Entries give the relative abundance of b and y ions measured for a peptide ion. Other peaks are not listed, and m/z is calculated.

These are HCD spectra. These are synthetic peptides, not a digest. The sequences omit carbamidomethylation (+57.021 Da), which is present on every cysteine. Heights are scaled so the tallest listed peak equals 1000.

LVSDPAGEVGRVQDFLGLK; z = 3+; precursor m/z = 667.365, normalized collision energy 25
213.16/258 [b2]
300.19/31 [b3]
415.22/52 [b4]
577.37/31 [y5]
616.36/10 [y11++]
709.39/31 [y13++]
744.91/31 [y14++]
793.44/505 [y15++]
850.95/82 [y16++]
894.47/1000 [y17++]
944.00/52 [y18++]

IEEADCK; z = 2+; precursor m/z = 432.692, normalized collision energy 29
147.11/510 [y1]
243.13/440 [b2]
307.14/840 [y2]
493.21/160 [y4]
622.25/1000 [y5]
751.29/800 [y6]

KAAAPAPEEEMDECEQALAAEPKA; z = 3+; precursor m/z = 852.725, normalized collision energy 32
200.14/30 [b2]
218.15/160 [y2]
271.18/80 [b3]
315.20/1000 [y3]
342.21/310 [b4]
433.22/20 [b9++]
439.27/40 [b5]
444.25/140 [y4]
497.75/30 [b10++]
510.30/400 [b6]
515.28/190 [y5]
586.32/320 [y6]
607.36/10 [b7]
620.78/30 [b12++]
685.30/20 [b13++]
699.40/190 [y7]
736.40/80 [b8]
765.32/20 [b14++]
770.44/180 [y8]
829.84/20 [b15++]
865.44/80 [b9]
893.87/30 [b16++]
898.50/80 [y9]
929.39/70 [b17++]
994.48/130 [b10]
1027.54/70 [y10]
1125.52/50 [b11]
1187.57/50 [y11]
1240.55/40 [b12]
1316.62/10 [y12]
1369.59/30 [b13]

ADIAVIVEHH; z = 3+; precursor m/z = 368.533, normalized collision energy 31
156.08/1000 [y1]
187.07/210 [b2]
261.13/50 [y4++]
293.14/370 [y2]
300.16/610 [b3]
317.67/100 [y5++]
371.19/260 [b4]
402.72/20 [y7++]
422.18/300 [y3]
470.26/60 [b5]
521.25/620 [y4]
634.33/470 [y5]
733.40/170 [y6]
804.44/160 [y7]

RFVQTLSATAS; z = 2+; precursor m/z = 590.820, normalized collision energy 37
106.05/210 [y1]
177.09/330 [y2]
316.68/180 [b5++]
403.25/100 [b3]
416.74/180 [b7++]
531.30/440 [b4]
632.35/1000 [b5]
745.44/680 [b6]
832.47/420 [b7]
903.50/270 [b8]
1004.55/130 [b9]

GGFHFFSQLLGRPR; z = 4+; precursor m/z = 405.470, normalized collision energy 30
115.05/150 [b2]
175.12/260 [y1]
243.15/190 [y4++]
272.17/210 [y2]
299.69/580 [y5++]
356.23/1000 [y6++]
399.18/150 [b4]
420.26/420 [y7++]
453.25/460 [y11+++]
463.78/760 [y8++]
485.29/60 [y4]
521.28/70 [y13+++]
537.31/480 [y9++]
546.25/130 [b5]
598.38/130 [y5]
610.85/980 [y10++]
679.38/150 [y11++]
693.31/100 [b6]
711.46/70 [y6]

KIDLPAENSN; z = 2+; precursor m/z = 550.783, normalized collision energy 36
133.06/1000 [y1]
220.09/470 [y2]
242.19/40 [b2]
284.18/50 [b5++]
334.14/80 [y3]
357.21/240 [b3]
463.18/40 [y4]
470.30/630 [b4]
567.35/40 [b5]
631.27/250 [y6]
638.39/300 [b6]
767.43/310 [b7]
881.47/130 [b8]
968.50/60 [b9]

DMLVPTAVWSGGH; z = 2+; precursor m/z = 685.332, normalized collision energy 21
156.08/30 [y1]
247.07/120 [b2]
360.16/620 [b3]
456.22/120 [y9++]
459.23/360 [b4]
505.76/50 [y10++]
543.23/20 [y5]
642.30/30 [y6]
657.33/40 [b6]
713.34/10 [y7]
728.36/10 [b7]
827.43/10 [b8]
911.44/1000 [y9]
1010.51/60 [y10]
1123.59/20 [y11]

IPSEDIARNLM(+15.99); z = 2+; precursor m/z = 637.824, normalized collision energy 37
166.05/355 [y1]
211.14/156 [b2]
279.14/78 [y2]
298.18/44 [b3]
393.18/22 [y3]
427.22/22 [b4]
498.76/67 [b9++]
542.25/100 [b5]
549.28/333 [y4]
581.28/367 [y10++]
620.32/456 [y5]
733.40/378 [y6]
848.43/400 [y7]
882.47/22 [b8]
977.47/389 [y8]
996.51/133 [b9]
1064.50/1000 [y9]
1109.59/11 [b10]
1161.56/200 [y10]